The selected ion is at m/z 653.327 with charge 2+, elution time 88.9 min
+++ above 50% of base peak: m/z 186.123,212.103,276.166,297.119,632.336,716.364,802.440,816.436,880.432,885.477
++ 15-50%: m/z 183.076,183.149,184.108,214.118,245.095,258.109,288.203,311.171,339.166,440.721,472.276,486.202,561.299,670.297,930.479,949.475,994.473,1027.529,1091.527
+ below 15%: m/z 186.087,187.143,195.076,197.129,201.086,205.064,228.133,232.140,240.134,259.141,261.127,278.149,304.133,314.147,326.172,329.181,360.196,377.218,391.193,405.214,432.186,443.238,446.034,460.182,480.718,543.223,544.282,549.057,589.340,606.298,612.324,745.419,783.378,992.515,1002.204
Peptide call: EAGVM(+15.99)GLAGIDTR, probability 99%
PTMs: oxidation on M5; Monoisotopic mass: 1304.6395 Da; Cleavages seen: 9 of 12; Source protein: Carbamoyl phosphate synthase small chain (carA, Q8KGA2); Position in protein: 105-117; Organism: Chlorobaculum tepidum; Measured neutral mass: 1304.639 Da; Residues whose order the peaks leave open: E1-A2, G9-I10, T12-R13
Matched peaks: y8 (802.440), y2 (276.166), y6 (632.336), y9-CH4SO (885.477), y5 (561.299), y9 (949.475), b2-H2O (183.076), b4-H2O (339.166), b3 (258.109), b5-H2O (486.202), int GVM(+15.99) (304.133), y3 (391.193), b6-H2O (543.223), y7 (745.419), int AGV (228.133), b2 (201.086), y2-NH3 (259.141)
Probably mixed in: NVPNPIYM(+15.99)QGR/2 at m/z 652.82, with b2 (214.118), y2 (232.140), b3 (311.171), y3 (360.196), y5 (670.297), y6 (783.378), y7 (880.432), y8 (994.473), y9 (1091.527)

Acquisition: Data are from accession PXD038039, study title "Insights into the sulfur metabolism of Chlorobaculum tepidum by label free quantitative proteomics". Organism(s): Chlorobaculum tepidum TLS. Digested with trypsin. Which fragmentation method? HCD.